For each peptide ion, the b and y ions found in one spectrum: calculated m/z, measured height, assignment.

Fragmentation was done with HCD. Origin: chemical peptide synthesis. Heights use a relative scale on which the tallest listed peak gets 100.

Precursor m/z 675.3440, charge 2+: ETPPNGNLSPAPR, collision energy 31
175.1190 8 y1
231.0975 2 b2
272.1717 7 y2
328.1503 1 b3
440.2616 9 y4
463.2462 1 y9++
511.7725 10 y10++
527.2936 7 y5
560.2989 100 y11++
596.2675 1 b6
610.8228 2 y12++
640.3777 2 y6
710.3104 1 b7
754.4206 1 y7
811.4421 3 y8
823.3945 1 b8
925.4850 5 y9
1022.5378 12 y10
1078.5164 1 b11
1119.5906 4 y11
1220.6382 1 y12

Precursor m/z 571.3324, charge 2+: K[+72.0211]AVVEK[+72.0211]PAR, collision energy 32
175.1190 20 y1
272.1605 59 b2
272.1661 59 y4++
343.2088 39 y3
371.2289 67 b3
386.2216 1 y6++
400.2316 1 b6++
448.7580 1 b7++
470.2973 8 b4
543.3250 35 y4
599.3399 1 b5
672.3675 33 y5
771.4359 74 y6
799.4560 1 b6
870.5043 100 y7
896.5088 4 b7
941.5414 33 y8

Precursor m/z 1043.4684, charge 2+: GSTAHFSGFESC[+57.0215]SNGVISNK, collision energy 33
147.1128 28 y1
261.1557 40 y2
348.1878 100 y3
454.2045 62 b5
461.2718 78 y4
601.2729 61 b6
688.3049 32 b7
892.3948 25 b9
1065.4994 35 y10

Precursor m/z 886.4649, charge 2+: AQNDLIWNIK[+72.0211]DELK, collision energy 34
147.1128 9 y1
200.1030 39 b2
260.1969 8 y2
314.1459 6 b3
389.2395 8 y3
429.1729 24 b4
504.2664 20 y4
542.2569 11 b5
655.3409 3 b6
704.3825 39 y5
817.4666 21 y6
931.5095 39 y7
955.4632 2 b8
1117.5887 100 y8
1230.6729 45 y9
1343.7570 12 y10
1458.7838 8 y11
1512.7329 1 b12
1572.8268 11 y12

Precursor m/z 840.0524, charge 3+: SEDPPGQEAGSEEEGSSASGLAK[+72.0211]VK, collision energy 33
147.1128 40 y1
217.0819 38 b2
246.1812 19 y2
332.1089 57 b3
446.2973 29 y3
517.3344 33 y4
583.2358 13 b6
687.4399 79 y6
711.2944 42 b7
774.4720 100 y7
839.9102 23 y17++
840.3370 32 b8
845.5091 53 y8
911.3741 27 b9
932.5411 32 y9
968.3956 15 b10
1076.5946 37 y11
1205.6372 20 y12

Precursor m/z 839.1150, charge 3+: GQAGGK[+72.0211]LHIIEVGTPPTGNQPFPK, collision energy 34
147.1128 5 y1
186.0873 35 b2
244.1656 48 y2
257.1244 7 b3
314.1459 1 b4
371.1674 1 b5
391.2340 3 y3
488.2867 23 y4
493.2587 25 y9++
541.7851 100 y10++
571.2834 1 b6
588.8222 2 b11++
616.3453 3 y5
638.3564 2 b12++
684.3675 2 b7
717.3910 12 b14++
730.3882 2 y6
787.4097 11 y7
821.4265 17 b8
888.4574 18 y8
934.5105 24 b9
985.5101 67 y9
1047.5946 16 b10
1082.5629 85 y10
1130.1102 1 y21++
1165.6288 3 y22++
1176.6372 21 b11
1183.6106 5 y11
1240.6321 13 y12
1275.7056 14 b12
1332.7271 12 b13
1339.7004 3 y13
1433.7747 13 b14
1468.7430 3 y14
1581.8271 2 y15

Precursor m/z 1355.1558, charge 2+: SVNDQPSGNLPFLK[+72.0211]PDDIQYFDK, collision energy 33
147.1128 6 y1
187.1077 9 b2
262.1397 12 y2
301.1506 7 b3
409.2082 12 y3
416.1776 9 b4
544.2361 7 b5
572.2715 22 y4
700.3301 14 y5
813.4141 17 y6
899.3854 3 b9
928.4411 13 y7
1012.4694 11 b10
1043.4680 4 y8
1140.5208 100 y9
1340.6368 21 y10
1453.7209 7 y11
1600.7893 3 y12
1697.8422 26 y13
1810.9261 3 y14

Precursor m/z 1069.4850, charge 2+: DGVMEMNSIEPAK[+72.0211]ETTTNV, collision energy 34
232.1292 31 y2
272.1241 100 b3
333.1768 26 y3
403.1646 27 b4
532.2072 61 b5
581.2853 45 y10++
663.2477 36 b6
864.3226 26 b8
977.4067 20 b9
1032.5208 29 y9

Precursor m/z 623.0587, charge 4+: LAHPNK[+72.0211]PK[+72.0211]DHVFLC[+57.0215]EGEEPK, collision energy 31
147.1128 24 y1
185.1284 3 b2
244.1656 100 y2
280.1397 5 y5++
322.1874 51 b3
367.2032 15 b6++
373.2082 6 y3
428.2228 1 b10+++
502.2508 13 y4
510.2684 4 b12+++
515.7877 1 b8++
533.2831 5 b5
559.2722 78 y5
641.8306 45 b10++
688.3148 62 y6
691.3647 63 b11++
733.3992 16 b6
764.8990 72 b12++
821.4410 28 b13++
830.4519 6 b7
1030.5680 1 b8
1145.5950 5 b9
1282.6538 2 b10
1528.7906 1 b12

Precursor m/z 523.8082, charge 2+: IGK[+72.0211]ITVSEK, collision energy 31
147.1128 52 y1
171.1128 29 b2
276.1554 7 y2
282.1554 1 y5++
363.1874 50 y3
371.2289 72 b3
438.7555 14 y7++
462.2558 23 y4
484.3130 4 b4
563.3035 65 y5
585.3607 1 b5
676.3876 72 y6
684.4291 2 b6
771.4611 1 b7
876.5037 19 y7
933.5251 100 y8

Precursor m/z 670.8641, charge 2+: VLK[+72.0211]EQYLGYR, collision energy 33
175.1190 19 y1
213.1598 11 b2
338.1823 5 y2
395.2037 28 y3
413.2758 18 b3
417.2238 1 b6++
508.2878 18 y4
542.3184 3 b4
564.7878 11 y8++
621.3299 3 y9++
799.4097 48 y6
833.4404 1 b6
928.4523 100 y7
1128.5684 86 y8
1241.6525 9 y9